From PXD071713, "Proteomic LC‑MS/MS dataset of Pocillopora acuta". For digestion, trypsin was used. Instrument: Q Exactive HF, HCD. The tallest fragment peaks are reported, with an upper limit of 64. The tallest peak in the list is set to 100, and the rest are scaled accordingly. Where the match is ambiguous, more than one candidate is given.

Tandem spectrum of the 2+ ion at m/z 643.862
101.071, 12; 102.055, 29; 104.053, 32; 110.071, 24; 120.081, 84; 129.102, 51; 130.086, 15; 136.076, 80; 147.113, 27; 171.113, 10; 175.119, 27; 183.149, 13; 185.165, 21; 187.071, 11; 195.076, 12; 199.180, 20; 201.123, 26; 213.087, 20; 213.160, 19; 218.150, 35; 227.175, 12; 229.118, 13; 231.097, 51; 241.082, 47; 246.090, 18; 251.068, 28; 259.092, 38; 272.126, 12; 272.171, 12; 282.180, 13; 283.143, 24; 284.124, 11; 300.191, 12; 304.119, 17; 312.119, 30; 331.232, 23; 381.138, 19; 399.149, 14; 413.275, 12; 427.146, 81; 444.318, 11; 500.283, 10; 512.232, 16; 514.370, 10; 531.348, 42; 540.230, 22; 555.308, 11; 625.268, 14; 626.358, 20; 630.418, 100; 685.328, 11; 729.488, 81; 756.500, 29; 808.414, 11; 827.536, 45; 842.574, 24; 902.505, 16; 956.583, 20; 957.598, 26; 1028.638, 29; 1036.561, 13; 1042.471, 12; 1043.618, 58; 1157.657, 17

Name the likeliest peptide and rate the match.
EEADLVVSLIAK
Confidence: very strong

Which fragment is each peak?
147.113 y1
218.150 y2
331.232 y3
444.318 y4
531.348 y5
630.418 y6
729.488 y7
842.574 y8
957.598 y9
1028.638 y10
259.092 b2
129.102 y1-H2O
130.086 y1-NH3
201.123 y2-NH3
413.275 y8-NH3++
241.082 b2-H2O
312.119 b3-H2O
427.146 b4-H2O
540.230 b5-H2O
102.055 a1
231.097 a2
185.165 int LV-CO
187.071 int AD
199.180 int LI-CO
213.160 int LV
227.175 int LI
229.118 int DL
282.180 int VSL-H2O
300.191 int VSL

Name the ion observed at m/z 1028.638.
m/z 1028.638 is y10: the last 10 residues (ADLVVSLIAK), charge 1+.

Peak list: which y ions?
y1, y2, y3, y4, y5, y6, y7, y8, y9 and y10.

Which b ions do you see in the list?
b2.